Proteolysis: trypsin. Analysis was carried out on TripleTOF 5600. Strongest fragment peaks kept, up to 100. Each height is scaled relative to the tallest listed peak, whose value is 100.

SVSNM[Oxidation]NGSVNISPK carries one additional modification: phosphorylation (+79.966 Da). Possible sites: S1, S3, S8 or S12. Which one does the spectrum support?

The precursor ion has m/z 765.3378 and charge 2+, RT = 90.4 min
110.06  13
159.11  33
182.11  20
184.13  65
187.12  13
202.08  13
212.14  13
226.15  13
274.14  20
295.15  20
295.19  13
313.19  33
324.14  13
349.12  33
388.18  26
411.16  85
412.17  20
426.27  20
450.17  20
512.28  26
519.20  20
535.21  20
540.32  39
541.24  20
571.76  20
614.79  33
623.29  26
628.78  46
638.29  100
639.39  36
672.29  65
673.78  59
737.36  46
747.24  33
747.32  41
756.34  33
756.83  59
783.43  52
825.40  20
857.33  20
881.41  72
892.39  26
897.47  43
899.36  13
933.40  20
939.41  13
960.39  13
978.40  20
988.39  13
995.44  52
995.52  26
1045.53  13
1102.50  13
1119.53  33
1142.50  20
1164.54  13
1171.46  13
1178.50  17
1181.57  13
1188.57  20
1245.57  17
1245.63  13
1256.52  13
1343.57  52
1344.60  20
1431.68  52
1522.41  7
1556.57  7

Localization to S12 is in line with y3 at 411.16, y5 at 638.29 and y6 at 737.36; localization to S8 is not. Putting the modification on S12 matches y3 at 411.16, y5 at 638.29 and y8 at 881.41; putting it on S3 does not. For y3 at 411.16, y5 at 638.29 and y8 at 881.41, S12 gives a match and placement on S1 gives none. With the modification at S12, the peptide reads SVSNM[Oxidation]NGSVNIS[Phospho]PK.

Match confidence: 98%
Fragment assignments: 411.16 [y3] | 638.29 [y5] | 737.36 [y6] | 881.41 [y8] | 995.44 [y9] | 1142.50 [y10] | 571.76 [y10^2] | 1256.52 [y11] | 628.78 [y11^2] | 1343.57 [y12] | 672.29 [y12^2] | 274.14 [b3] | 388.18 [b4] | 535.21 [b5] | 892.39 [b9] | 1119.53 [b11] | 313.19 [y3-H3PO4] | 426.27 [y4-H3PO4] | 540.32 [y5-H3PO4] | 639.39 [y6-H3PO4] | 783.43 [y8-H3PO4] | 897.47 [y9-H3PO4] | 1245.57 [y12-H3PO4] | 623.29 [y12-H3PO4^2] | 1102.50 [b11-NH3] | 159.11 [a2] | 756.34 [prec-H2O^2] | 756.83 [prec-NH3^2] | 202.08 [SN internal]